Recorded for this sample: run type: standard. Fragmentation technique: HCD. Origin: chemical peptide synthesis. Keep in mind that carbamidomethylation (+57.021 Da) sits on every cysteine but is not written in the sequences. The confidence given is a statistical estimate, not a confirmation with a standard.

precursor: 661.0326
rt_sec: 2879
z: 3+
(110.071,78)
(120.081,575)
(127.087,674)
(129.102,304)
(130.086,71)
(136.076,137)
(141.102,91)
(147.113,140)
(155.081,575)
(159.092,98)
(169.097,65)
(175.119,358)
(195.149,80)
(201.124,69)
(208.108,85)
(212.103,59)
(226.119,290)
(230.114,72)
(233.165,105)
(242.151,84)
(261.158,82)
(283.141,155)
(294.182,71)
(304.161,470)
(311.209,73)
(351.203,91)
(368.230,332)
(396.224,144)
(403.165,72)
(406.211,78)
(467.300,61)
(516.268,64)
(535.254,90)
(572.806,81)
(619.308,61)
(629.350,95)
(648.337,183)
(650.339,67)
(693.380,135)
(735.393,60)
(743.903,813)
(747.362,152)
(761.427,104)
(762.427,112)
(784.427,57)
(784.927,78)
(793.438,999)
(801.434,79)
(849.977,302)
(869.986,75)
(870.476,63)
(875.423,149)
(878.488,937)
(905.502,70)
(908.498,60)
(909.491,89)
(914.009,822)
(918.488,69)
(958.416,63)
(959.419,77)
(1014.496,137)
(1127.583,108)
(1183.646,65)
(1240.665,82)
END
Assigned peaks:
175.119,y1
304.161,y2
619.308,y5
747.362,y7
875.423,y8
516.268,y9++
572.806,y10++
629.350,y11++
693.380,y12++
743.903,y13++
793.438,y14++
849.977,y15++
878.488,y16++
914.009,y17++
155.081,b2
226.119,b3
283.141,b4
396.224,b5
1014.496,y9-NH3
1127.583,y10-NH3
1240.665,y11-NH3
735.393,y13-NH3++
784.427,y14-H2O++
784.927,y14-NH3++
905.502,y17-NH3++
208.108,b3-H2O
127.087,a2
368.230,a5
141.102,int. PA-CO
169.097,int. PA
201.124,int. VT
212.103,int. TQ-H2O
230.114,int. TQ
242.151,int. QL
Best candidate: GPAGLVTQLLRQGASVEER, 99%
Modifications: none
Share of listed intensity explained: 72%
Precursor neutral mass: 1980.076 Da